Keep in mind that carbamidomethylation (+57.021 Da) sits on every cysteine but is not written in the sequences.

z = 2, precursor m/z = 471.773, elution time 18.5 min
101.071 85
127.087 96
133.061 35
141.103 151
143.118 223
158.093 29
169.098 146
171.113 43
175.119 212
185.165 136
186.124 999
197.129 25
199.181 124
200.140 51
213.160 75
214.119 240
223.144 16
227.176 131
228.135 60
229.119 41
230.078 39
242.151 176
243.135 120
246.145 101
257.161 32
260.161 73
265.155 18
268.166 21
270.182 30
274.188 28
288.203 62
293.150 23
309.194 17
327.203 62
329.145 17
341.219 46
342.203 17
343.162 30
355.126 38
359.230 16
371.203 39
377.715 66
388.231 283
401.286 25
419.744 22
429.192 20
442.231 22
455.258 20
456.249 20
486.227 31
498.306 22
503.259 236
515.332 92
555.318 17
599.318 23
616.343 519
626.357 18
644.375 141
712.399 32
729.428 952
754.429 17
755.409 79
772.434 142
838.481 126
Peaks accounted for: 175.12 = y1, 274.19 = y2, 388.23 = y3, 503.26 = y4, 616.34 = y5, 729.43 = y6, 214.12 = b2, 327.20 = b3, 555.32 = b5, 158.09 = y1-NH3, 257.16 = y2-NH3, 371.20 = y3-NH3, 599.32 = y5-NH3, 712.40 = y6-NH3, 309.19 = b3-H2O, 186.12 = a2, 185.17 = int(VL-CO), 199.18 = int(LL-CO), 213.16 = int(VL), 227.18 = int(LL), 229.12 = int(LD), 230.08 = int(DN), 329.15 = int(DNV), 342.20 = int(LLD), 343.16 = int(LDN), 442.23 = int(LDNV), 456.25 = int(LLDN)
Possible identities:
* NVLLDNVR 99%
Formula: C40H71N13O13
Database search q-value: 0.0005
Neutral mass: 941.531 Da

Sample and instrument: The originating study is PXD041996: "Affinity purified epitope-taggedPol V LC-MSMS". Derived from Arabidopsis thaliana. RNA polymerase V was affinity purified from an Arabidopsis thaliana T87 cell line stably expressing FLAG-tagged NRPE1 and analysed by LC-MS/MS to confirm its subunit composition, supporting a cryo-EM structure of the Pol V elongation complex bound to KTF1. A single run was acquired. Sample details: strain: T87 cell line; material: cultured cells; genotype: stably expressing 3xFLAG-10xHis-NRPE1 and GFP; extract: anti-FLAG affinity purified Pol V complex; medium: JPL3 medium. The digestion used trypsin. The fragmentation method was HCD, and the measurements were made on Q Exactive.